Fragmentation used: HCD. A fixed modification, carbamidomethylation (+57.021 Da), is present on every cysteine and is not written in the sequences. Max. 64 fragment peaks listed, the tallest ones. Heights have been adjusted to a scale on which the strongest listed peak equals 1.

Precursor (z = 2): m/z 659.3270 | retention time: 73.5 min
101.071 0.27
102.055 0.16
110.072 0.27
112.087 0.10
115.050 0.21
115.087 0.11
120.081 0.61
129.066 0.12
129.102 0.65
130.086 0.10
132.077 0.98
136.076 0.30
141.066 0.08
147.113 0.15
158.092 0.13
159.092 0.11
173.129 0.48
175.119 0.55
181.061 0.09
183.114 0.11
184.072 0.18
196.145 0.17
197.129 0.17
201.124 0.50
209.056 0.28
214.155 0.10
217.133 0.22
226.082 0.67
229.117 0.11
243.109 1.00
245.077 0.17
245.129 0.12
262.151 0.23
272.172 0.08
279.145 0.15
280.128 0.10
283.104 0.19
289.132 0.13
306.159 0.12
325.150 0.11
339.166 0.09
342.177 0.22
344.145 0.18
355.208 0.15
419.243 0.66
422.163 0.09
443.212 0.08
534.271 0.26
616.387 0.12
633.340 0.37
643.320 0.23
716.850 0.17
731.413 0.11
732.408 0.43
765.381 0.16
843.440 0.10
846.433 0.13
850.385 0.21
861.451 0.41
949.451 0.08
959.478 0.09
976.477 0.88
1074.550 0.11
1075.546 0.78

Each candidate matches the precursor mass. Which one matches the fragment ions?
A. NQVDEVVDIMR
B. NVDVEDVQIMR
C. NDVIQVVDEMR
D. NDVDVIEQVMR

Answer: A
Matching b and y ions: 11 for A, 3 for B, 3 for C and 2 for D.

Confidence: secure, 99%
Explained peaks:
- 175.119: y1
- 306.159: y2
- 419.243: y3
- 534.271: y4
- 633.340: y5
- 732.408: y6
- 861.451: y7
- 976.477: y8
- 1075.546: y9
- 243.109: b2
- 342.177: b3
- 158.092: y1-NH3
- 289.132: y2-NH3
- 843.440: y7-H2O
- 226.082: b2-NH3
- 325.150: b3-NH3
- 201.124: EV-CO internal
- 229.117: EV internal
- 245.077: DE internal
- 344.145: VDE internal
- 443.212: VDEV internal
- 101.071: Imm-Q
- 102.055: Imm-E
- 112.087: Imm-R-NH3